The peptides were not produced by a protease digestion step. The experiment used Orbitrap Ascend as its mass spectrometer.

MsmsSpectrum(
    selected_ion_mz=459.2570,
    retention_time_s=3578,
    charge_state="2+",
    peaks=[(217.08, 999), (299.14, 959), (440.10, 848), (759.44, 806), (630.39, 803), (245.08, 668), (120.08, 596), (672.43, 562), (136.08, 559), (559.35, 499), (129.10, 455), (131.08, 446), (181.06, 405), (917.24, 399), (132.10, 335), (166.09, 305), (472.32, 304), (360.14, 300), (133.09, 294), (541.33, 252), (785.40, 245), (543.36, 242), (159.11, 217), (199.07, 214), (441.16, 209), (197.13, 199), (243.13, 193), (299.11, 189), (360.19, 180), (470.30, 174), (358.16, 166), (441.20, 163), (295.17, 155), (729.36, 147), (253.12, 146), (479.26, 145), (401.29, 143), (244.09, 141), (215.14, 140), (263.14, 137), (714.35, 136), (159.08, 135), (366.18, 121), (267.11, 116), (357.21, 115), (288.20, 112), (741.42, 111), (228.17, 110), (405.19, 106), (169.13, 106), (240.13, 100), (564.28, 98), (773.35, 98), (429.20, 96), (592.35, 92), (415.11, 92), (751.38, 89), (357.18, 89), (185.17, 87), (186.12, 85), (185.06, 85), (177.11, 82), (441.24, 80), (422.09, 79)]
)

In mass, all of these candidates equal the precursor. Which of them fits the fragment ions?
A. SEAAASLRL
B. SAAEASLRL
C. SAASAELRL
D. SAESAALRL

Candidate D: SAESAALRL.

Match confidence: very strong, 99%
Peaks accounted for:
131.08  a2
132.10  y1
159.08  b2
288.20  y2
401.29  y3
472.32  y4
543.36  y5
630.39  y6
741.42  y7-H2O
759.44  y7